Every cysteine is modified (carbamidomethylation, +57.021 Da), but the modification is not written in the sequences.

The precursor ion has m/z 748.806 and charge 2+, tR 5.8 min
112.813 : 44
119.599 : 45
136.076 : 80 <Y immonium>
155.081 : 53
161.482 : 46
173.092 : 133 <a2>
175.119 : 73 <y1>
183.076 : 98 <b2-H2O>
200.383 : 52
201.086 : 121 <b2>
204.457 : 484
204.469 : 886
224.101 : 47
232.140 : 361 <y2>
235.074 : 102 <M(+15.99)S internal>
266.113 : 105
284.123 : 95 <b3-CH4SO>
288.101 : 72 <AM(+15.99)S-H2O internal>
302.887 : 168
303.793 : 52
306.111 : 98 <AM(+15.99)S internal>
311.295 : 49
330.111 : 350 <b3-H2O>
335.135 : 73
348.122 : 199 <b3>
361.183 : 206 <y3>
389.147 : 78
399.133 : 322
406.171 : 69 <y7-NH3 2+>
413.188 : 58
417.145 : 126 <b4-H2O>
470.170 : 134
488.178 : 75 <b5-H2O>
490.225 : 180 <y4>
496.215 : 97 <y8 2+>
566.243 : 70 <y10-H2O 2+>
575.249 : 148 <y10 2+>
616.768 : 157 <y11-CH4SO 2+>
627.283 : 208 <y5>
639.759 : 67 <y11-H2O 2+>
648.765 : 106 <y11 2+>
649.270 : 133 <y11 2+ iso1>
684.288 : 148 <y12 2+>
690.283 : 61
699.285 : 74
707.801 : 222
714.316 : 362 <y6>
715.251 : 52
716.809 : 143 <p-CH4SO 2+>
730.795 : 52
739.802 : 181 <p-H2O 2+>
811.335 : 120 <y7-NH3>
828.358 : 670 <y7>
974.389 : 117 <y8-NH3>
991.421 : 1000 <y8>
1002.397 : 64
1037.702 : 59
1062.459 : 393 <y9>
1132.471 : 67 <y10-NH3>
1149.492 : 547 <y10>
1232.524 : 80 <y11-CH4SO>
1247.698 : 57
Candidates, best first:
* EAM(+15.99)SAYNSHEEGR (confidence 99%)
Modified residues: oxidation on M3
Calculated monoisotopic mass: 1495.5998 Da
Backbone bonds with an ion: 12 of 12
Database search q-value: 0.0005
Observed mass: 1495.597 Da

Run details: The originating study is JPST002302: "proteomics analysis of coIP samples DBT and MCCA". The material is from Mus musculus. Sample conditions: treatment: IgG control pull-down. Protease used: trypsin. Precursors were fragmented using HCD; instrument: Q Exactive.